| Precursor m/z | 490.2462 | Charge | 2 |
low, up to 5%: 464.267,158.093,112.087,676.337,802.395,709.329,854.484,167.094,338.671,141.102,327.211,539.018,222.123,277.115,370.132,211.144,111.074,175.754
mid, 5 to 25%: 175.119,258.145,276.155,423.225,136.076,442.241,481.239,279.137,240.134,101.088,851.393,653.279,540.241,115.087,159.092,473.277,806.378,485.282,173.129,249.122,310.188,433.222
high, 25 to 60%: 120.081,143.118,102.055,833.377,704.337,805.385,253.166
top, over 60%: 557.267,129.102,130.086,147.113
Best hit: (cam)-LRDDFEK
Chance of being right: 0.60
Lower-ranked matches: another sequence or form 0.40
Ions assigned: 102.055: imm E, 112.087: imm R-NH3, 120.081: imm F, 129.102: y1-H2O, 130.086: y1-NH3, 143.118: a1, 147.113: y1, 258.145: y2-H2O, 276.155: y2, 279.137: b4 2+, 310.188: b2-NH3, 327.211: b2, 423.225: y3, 442.241: b3, 481.239: parent-H2O 2+, 540.241: b4-NH3, 557.267: b4, 653.279: y5, 676.337: a5, 704.337: b5, 805.385: a6, 833.377: b6

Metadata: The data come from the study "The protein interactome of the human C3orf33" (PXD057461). The sample was sourced from Homo sapiens. Proteins were digested with trypsin. Acquisition instrument: Q Exactive.